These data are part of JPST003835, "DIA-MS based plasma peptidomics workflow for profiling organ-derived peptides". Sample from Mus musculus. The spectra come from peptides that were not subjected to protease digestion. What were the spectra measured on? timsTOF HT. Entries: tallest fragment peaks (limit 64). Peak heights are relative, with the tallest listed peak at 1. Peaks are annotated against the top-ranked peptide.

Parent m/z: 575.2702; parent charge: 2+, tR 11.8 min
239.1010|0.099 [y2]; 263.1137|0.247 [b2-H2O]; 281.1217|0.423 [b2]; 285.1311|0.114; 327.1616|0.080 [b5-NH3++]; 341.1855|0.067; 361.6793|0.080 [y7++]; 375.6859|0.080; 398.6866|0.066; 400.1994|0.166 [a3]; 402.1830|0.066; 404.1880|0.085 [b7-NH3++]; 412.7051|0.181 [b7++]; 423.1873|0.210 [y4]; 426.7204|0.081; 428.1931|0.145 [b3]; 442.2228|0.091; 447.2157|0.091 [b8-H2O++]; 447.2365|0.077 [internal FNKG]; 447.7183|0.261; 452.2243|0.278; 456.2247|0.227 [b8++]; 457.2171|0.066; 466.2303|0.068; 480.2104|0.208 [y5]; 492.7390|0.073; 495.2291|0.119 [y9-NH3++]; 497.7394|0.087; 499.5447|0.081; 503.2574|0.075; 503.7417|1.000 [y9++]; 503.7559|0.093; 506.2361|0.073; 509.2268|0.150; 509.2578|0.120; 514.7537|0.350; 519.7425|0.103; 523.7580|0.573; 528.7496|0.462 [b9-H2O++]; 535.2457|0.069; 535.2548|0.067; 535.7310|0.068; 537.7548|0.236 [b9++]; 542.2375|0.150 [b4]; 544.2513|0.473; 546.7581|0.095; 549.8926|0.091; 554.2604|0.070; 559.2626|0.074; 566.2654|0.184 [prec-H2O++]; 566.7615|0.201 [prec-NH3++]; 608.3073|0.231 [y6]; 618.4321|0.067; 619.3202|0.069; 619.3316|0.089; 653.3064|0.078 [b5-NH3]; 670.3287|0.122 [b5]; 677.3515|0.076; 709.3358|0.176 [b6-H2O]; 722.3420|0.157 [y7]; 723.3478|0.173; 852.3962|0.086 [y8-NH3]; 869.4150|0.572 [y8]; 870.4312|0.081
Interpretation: [Acetyl]-THFNKGPSYG (99%)
Modifications: acetylation on the N-terminus
Error: +0.7 ppm
Share of listed intensity explained: 57%
Protein match: Calponin-3 (Cnn3, Q9DAW9)
Location: 2-11
Species: Mus musculus